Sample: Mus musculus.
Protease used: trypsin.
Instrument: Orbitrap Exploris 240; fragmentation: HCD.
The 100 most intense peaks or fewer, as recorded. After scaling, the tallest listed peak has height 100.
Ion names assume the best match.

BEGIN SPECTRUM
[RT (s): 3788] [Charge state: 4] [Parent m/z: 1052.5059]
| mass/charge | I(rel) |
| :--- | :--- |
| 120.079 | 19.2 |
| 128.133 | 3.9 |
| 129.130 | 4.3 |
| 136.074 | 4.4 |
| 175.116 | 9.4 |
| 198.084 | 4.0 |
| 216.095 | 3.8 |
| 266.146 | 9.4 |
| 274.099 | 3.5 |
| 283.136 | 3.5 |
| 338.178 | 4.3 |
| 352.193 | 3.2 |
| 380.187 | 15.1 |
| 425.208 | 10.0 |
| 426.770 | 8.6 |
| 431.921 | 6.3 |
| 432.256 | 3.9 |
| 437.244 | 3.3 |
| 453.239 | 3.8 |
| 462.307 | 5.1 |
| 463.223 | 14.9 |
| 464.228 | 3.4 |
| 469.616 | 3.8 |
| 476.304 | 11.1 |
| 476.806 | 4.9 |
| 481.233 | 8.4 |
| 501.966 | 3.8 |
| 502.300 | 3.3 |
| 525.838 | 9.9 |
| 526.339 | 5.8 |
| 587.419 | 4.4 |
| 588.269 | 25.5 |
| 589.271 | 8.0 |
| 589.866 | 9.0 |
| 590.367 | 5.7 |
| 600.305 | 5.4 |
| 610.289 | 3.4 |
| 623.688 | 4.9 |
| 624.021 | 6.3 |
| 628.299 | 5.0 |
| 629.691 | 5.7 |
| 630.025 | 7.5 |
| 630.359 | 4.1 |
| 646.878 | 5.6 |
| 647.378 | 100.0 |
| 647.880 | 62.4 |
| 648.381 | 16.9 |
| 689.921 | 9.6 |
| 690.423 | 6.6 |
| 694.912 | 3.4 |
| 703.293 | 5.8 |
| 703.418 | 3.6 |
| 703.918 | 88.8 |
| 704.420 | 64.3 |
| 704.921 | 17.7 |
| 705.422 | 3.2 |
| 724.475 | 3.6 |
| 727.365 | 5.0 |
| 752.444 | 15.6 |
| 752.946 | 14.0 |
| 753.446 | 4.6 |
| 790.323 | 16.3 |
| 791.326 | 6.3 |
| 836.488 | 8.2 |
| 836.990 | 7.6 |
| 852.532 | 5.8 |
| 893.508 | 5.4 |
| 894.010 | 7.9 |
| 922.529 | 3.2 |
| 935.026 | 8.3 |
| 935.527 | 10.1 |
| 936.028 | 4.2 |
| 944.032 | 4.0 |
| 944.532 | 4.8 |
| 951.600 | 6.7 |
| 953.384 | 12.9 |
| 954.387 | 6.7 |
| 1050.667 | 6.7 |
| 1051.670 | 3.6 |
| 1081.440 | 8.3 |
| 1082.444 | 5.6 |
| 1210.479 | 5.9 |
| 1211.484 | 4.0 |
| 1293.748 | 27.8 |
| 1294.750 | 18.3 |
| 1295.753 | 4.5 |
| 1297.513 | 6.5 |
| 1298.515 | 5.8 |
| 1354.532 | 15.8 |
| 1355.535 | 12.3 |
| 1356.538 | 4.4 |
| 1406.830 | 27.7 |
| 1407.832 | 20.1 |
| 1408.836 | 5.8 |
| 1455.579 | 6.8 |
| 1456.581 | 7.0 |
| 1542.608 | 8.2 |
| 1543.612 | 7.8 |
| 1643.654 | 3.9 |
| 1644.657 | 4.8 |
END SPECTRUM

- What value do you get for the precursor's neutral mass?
  Neutral mass: 4205.994 Da; formula: (m/z − 1.00728) × 4.

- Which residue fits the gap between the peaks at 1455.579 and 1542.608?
  That is a gap of 87.029, so it matches serine (S) (residue mass 87.032).

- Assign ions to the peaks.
  - 120.079: imm(F)
- 128.133: reporter
- 129.130: reporter
- 136.074: imm(Y)
- 175.116: y1
- 198.084: internal NT-H2O
- 216.095: internal NT
- 266.146: internal PPA
- 274.099: internal TGD
- 283.136: internal PAN
- 338.178: y2
- 380.187: internal PPAN
- 425.208: y3
- 426.770: b3++
- 431.921: b7+++
- 432.256: b7+++ isotope
- 469.616: b8+++
- 476.304: b4++
- 476.806: b4++ isotope
- 481.233: internal PPANT
- 501.966: b9+++
- 502.300: b9+++ isotope
- 525.838: b5++
- 526.339: b5++ isotope
- 587.419: b1
- 588.269: y4
- 589.271: y4 isotope
- 589.866: b6++
- 590.367: b6++ isotope
- 628.299: internal PPANTF
- 629.691: b13+++
- 630.025: b13+++ isotope
- 630.359: b13+++ 2nd isotope
- 647.378: b7++
- 647.880: b7++ isotope
- 648.381: b7++ 2nd isotope
- 694.912: b8-H2O++
- 703.293: y5
- 703.918: b8++
- 704.420: b8++ isotope
- 704.921: b8++ 2nd isotope
- 705.422: b8++ 3rd isotope
- 724.475: b2
- 752.444: b9++
- 752.946: b9++ isotope
- 753.446: b9++ 2nd isotope
- 790.323: y6
- 791.326: y6 isotope
- 836.488: b11++
- 836.990: b11++ isotope
- 852.532: b3
- 893.508: b12++
- 894.010: b12++ isotope
- 935.026: b13-H2O++
- 935.527: b13-H2O++ isotope
- 936.028: b13-H2O++ 2nd isotope
- 944.032: b13++
- 944.532: b13++ isotope
- 951.600: b4
- 953.384: y7
- 954.387: y7 isotope
- 1050.667: b5
- 1051.670: b5 isotope
- 1081.440: y8
- 1082.444: y8 isotope
- 1210.479: y9
- 1211.484: y9 isotope
- 1293.748: b7
- 1294.750: b7 isotope
- 1295.753: b7 2nd isotope
- 1297.513: y10
- 1298.515: y10 isotope
- 1354.532: y11
- 1355.535: y11 isotope
- 1356.538: y11 2nd isotope
- 1406.830: b8
- 1407.832: b8 isotope
- 1408.836: b8 2nd isotope
- 1455.579: y12
- 1456.581: y12 isotope
- 1542.608: y13
- 1543.612: y13 isotope
- 1643.654: y14
- 1644.657: y14 isotope

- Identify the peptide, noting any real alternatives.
  (tmt)-K(tmt)HQVVQDLPPANTFVGTGDTTSTGSEQYSDYSYR - 99%

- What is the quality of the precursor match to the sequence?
  The calculated m/z equals 1052.5210; accordingly, the error equals -14.3 ppm.

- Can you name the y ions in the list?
  y1, y2, y3, y4, y5, y6, y7, y8, y9, y10, y11, y12, y13 and y14.

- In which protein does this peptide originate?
  Protocadherin 1 (Pcdh1, F7BJK1), residues 829 to 862.